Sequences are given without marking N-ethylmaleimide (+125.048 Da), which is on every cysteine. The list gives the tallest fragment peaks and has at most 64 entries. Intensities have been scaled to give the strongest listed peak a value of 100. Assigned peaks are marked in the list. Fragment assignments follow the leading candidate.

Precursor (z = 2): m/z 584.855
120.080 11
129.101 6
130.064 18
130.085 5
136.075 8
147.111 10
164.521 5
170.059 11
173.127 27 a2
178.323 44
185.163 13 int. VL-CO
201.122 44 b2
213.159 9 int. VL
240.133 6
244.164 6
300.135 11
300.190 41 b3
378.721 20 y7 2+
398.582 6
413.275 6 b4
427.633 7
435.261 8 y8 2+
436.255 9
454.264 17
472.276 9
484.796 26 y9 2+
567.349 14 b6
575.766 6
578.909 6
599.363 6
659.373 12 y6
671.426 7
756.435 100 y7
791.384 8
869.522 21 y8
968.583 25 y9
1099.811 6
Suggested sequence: TVVLPGLVNTR
How sure: 0.99
Elemental formula: C52H93N15O15
Calculated monoisotopic mass: 1167.6976 Da
Intensity explained: 62%
Backbone bonds with an ion: 5 of 10
Measured neutral mass: 1167.695 Da

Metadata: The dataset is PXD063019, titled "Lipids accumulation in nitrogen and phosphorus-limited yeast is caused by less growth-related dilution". The study covers Yarrowia lipolytica and Rhodotorula toruloides. Conditions of this sample: strain: IFO0880; material: cells; method: label-free data-dependent acquisition, Orbitrap Fusion Lumos. Protein cleavage by trypsin. Fragmentation technique: HCD.